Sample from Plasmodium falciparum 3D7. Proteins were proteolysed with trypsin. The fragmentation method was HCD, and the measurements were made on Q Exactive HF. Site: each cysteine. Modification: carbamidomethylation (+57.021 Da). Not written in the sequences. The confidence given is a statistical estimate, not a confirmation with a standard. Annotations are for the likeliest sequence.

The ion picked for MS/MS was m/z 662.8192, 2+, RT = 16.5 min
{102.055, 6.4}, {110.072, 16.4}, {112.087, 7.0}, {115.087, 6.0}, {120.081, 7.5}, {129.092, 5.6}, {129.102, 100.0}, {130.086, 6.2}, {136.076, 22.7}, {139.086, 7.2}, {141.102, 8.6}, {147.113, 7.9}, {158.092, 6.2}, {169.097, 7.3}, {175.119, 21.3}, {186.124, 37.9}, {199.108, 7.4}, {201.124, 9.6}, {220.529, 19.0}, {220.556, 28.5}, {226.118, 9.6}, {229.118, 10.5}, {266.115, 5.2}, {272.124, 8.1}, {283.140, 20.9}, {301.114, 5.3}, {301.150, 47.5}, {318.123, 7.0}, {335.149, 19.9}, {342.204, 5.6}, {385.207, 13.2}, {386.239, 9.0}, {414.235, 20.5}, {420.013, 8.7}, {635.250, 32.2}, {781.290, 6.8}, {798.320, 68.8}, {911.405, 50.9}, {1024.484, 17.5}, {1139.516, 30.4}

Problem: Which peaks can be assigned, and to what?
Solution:
ion	m/z
y6	798.32
y7	911.41
b3	301.15
b2	186.12
y5	635.25
y9	1139.52
Imm-Y	136.08
y1	175.12
b3-H2O	283.14
b4	414.24
y2	335.15
y8	1024.48
int. DI	229.12
int. DI-CO	201.12
a4	386.24
b2-NH3	169.10
y2-NH3	318.12
Imm-R-NH3	112.09
y6-NH3	781.29
Imm-E	102.06
y1-NH3	158.09
int. DII	342.20
int. GNE	301.11

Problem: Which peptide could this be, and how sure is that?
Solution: GKDIIYGNECR
Estimated probability: 0.99

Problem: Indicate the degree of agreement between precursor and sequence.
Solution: The theoretical m/z is 662.8193, which gives an error of -0.2 ppm.

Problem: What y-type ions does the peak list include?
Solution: y1, y2, y5, y6, y7, y8 and y9.

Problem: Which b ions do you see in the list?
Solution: b2, b3 and b4.